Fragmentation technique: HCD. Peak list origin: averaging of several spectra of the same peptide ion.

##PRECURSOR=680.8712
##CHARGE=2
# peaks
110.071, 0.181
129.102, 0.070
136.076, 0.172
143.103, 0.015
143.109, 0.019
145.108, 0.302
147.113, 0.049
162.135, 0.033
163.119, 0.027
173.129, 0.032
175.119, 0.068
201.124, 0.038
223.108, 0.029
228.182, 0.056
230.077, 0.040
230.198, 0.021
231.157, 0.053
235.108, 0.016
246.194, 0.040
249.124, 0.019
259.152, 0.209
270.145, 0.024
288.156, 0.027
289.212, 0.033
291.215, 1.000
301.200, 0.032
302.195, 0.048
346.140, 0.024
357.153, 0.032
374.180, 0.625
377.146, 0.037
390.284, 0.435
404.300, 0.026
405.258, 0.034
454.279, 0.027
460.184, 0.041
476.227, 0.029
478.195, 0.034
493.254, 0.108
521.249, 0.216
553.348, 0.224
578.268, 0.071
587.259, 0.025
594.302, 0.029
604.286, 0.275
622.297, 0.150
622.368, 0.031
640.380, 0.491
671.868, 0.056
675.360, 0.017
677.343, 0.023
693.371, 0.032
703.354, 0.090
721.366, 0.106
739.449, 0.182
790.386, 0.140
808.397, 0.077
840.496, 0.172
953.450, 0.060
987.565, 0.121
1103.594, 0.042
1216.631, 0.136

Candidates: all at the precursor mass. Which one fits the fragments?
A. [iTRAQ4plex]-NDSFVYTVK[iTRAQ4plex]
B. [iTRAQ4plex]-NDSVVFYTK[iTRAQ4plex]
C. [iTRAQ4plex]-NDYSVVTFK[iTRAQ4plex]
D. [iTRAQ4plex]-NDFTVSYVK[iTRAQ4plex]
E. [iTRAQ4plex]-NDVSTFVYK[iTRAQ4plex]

Answer: D

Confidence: confident, 99%
Assignments: 136.08 = imm. Y | 145.11 = cleaved tag | 173.13 = internal-TV-CO | 201.12 = internal-TV | 231.16 = a1 | 249.12 = internal-FT | 259.15 = b1 | 270.15 = internal-TVS-H2O | 288.16 = internal-TVS | 291.22 = y1 | 357.15 = b2-NH3 | 374.18 = b2 | 390.28 = y2 | 493.25 = a3 | 521.25 = b3 | 553.35 = y3 | 594.30 = a4 | 604.29 = b4-H2O | 622.30 = b4 | 622.37 = y4-H2O | 640.38 = y4 | 671.87 = p-H2O++ | 693.37 = a5 | 703.35 = b5-H2O | 721.37 = b5 | 739.45 = y5 | 790.39 = b6-H2O | 808.40 = b6 | 840.50 = y6 | 953.45 = b7-H2O | 987.57 = y7